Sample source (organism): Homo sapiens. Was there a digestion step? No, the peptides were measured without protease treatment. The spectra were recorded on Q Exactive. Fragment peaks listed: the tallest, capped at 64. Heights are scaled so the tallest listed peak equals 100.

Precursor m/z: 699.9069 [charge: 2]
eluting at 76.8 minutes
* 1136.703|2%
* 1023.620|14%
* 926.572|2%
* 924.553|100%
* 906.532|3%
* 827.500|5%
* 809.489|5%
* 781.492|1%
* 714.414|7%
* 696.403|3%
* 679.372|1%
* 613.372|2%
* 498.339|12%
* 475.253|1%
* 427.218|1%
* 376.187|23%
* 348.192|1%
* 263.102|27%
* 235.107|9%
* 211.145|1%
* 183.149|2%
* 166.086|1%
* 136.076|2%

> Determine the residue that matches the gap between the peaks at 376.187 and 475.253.
A difference of 99.066 is observed; it matches valine (V), residue mass 99.068.

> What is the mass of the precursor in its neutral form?
The calculation (m/z − 1.00728) × 2 returns 1397.799 Da.

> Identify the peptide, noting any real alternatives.
DFIVPLTDLRIP
ID confidence: 99%
Also possible: none

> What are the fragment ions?
211.145 = y2-H2O, 235.107 = a2, 263.102 = b2, 348.192 = a3, 376.187 = b3, 427.218 = PLTD internal, 475.253 = b4, 498.339 = y4, 613.372 = y5, 696.403 = y6-H2O, 714.414 = y6, 809.489 = y7-H2O, 827.500 = y7, 906.532 = y8-H2O, 924.553 = y8, 1023.620 = y9, 1136.703 = y10